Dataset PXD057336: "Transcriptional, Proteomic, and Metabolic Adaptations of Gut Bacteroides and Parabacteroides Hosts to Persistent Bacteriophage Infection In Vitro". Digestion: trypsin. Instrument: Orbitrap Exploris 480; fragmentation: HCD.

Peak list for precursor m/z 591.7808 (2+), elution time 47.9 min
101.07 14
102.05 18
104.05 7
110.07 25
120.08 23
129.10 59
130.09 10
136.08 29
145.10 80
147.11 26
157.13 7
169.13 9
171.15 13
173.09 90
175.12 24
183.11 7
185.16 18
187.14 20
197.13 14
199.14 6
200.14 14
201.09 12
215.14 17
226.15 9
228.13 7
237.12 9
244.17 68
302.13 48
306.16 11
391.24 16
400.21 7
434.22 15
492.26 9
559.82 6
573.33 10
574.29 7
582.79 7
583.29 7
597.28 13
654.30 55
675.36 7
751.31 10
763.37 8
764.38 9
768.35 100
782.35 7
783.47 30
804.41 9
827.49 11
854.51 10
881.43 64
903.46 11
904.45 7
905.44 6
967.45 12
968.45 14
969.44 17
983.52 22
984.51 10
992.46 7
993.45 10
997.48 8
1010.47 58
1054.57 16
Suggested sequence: TAELNGYQMR
ID confidence: near certain, 99%
Calculated mass: 1181.5499 Da
Error: -2.4 ppm
Share of listed intensity explained: 52%
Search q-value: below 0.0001
Neutral mass: 1181.547 Da
Interpreted peaks:
y1: 175.12
y2: 306.16
y3: 434.22
y4: 597.28
y5: 654.30
y6: 768.35
y7: 881.43
y8: 1010.47
b2: 173.09
b3: 302.13
y6-NH3: 751.31
y8-H2O: 992.46
y8-NH3: 993.45
a2: 145.10
int(LN-CO): 200.14
int(AE): 201.09
int(LN): 228.13
immonium Q: 101.07
immonium E: 102.05
immonium M: 104.05
immonium Y: 136.08